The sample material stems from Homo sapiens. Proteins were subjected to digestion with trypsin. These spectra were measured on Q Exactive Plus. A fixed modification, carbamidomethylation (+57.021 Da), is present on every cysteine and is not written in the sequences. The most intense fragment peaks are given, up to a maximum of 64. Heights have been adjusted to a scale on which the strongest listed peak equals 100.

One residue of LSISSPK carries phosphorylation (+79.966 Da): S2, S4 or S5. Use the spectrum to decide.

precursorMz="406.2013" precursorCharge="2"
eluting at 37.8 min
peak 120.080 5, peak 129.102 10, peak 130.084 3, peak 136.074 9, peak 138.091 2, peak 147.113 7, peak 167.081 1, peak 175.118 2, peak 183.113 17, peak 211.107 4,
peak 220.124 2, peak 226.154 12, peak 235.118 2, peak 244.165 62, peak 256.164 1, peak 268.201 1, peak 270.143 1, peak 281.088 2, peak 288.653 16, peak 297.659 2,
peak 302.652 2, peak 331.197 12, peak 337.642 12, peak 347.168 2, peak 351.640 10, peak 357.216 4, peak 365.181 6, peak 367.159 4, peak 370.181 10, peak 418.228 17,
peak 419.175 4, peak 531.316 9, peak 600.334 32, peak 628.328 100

The location is S2: LS[Phospho]ISSPK. Fits S2, not S4: b2 at 281.088, y4 at 418.228 and y5 at 531.316. The ions y3 at 331.197, y4 at 418.228 and y5 at 531.316 fit S2 and not S5.

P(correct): 99%
Ion assignments: 129.102 = y1-H2O; 130.084 = y1-NH3; 147.113 = y1; 183.113 = b2-H3PO4; 226.154 = y2-H2O; 244.165 = y2; 281.088 = b2; 331.197 = y3; 357.216 = precursor-H3PO4++; 418.228 = y4; 531.316 = y5; 600.334 = y6-H3PO4